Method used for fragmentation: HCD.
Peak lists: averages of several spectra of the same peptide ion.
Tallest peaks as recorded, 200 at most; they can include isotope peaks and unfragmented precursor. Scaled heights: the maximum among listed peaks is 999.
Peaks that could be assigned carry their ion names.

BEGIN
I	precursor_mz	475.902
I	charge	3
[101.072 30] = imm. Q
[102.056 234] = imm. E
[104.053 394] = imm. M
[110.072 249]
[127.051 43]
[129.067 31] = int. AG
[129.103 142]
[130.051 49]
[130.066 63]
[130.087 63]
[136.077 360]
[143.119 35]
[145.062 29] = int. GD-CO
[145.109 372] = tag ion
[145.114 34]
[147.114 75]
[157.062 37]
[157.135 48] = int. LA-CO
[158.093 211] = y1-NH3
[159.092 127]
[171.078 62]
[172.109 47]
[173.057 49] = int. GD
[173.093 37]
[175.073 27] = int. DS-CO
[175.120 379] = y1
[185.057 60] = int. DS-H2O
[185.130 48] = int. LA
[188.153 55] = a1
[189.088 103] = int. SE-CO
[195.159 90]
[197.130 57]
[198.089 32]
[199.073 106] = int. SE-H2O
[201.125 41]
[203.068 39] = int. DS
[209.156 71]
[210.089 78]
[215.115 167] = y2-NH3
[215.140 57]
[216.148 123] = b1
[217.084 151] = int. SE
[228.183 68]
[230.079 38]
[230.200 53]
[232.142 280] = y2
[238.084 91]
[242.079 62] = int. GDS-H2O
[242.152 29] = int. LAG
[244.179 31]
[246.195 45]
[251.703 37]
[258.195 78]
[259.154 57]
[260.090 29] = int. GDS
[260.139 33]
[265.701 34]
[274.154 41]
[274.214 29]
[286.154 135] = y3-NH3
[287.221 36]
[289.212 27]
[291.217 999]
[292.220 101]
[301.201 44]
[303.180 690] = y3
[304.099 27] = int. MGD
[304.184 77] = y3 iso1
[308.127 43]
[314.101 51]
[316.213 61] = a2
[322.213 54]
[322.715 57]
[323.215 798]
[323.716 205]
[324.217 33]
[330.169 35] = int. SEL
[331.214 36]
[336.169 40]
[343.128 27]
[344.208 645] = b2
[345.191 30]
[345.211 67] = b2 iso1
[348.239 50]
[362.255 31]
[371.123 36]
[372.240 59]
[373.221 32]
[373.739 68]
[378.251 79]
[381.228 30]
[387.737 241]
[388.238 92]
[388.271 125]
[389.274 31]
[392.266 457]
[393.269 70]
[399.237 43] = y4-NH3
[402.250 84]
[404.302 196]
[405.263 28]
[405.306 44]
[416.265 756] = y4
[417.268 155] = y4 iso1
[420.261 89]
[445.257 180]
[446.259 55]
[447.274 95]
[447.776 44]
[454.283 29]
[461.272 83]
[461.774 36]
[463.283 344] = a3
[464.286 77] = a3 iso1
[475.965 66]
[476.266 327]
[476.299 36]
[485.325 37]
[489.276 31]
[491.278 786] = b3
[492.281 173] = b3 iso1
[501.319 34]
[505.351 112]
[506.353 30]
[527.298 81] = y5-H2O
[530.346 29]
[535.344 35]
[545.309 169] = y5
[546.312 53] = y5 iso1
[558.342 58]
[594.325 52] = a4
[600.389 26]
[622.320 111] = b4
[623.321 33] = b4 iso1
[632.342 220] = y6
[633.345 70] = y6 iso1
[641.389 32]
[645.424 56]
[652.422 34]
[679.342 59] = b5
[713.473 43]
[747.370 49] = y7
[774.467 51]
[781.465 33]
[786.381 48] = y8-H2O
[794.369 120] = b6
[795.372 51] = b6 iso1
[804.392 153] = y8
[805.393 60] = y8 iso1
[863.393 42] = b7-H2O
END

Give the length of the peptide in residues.
12 residues long.

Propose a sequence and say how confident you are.
1. [+144.1021]-AQFMGDSELAGR - confident

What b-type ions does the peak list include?
b1, b2, b3, b4, b5 and b6.